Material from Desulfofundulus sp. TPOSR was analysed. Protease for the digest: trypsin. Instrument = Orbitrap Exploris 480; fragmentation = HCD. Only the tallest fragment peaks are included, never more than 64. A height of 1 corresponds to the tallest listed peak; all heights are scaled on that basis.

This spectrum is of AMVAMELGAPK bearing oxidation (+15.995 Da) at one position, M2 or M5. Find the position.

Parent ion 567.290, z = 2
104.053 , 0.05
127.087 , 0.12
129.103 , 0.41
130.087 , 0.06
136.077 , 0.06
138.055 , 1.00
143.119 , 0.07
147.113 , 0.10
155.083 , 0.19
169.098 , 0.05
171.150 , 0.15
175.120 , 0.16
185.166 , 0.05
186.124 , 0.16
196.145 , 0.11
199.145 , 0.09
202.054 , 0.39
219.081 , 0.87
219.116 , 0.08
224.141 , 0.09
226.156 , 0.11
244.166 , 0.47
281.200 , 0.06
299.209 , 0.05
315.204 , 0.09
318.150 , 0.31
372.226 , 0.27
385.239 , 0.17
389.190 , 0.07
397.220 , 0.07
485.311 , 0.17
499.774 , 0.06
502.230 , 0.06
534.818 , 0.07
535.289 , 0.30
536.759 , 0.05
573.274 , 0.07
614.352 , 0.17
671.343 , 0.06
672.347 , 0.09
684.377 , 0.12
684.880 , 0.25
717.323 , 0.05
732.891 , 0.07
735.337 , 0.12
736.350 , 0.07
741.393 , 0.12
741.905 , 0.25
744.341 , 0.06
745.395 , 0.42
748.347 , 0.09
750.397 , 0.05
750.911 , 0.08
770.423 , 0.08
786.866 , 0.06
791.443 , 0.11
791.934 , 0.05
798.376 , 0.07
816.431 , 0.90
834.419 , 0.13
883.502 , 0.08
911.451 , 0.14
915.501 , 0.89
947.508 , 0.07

The ion evidence from b2 at 219.081, y8 at 816.431 and y9 at 915.501 matches a modified M2 and not a modification on M5. It is on M2, making the peptide AM[+15.9949]VAMELGAPK.

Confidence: 0.99
Ions assigned: 104.053 M immonium, 129.103 y1-H2O, 130.087 y1-NH3, 147.113 y1, 155.083 b2-CH4SO, 169.098 internal-AP, 219.081 b2, 226.156 y2-H2O, 244.166 y2, 315.204 y3, 318.150 b3, 372.226 y4, 389.190 b4, 485.311 y5, 535.289 prec-CH4SO^2, 614.352 y6, 744.341 b7-H2O, 745.395 y7, 816.431 y8, 915.501 y9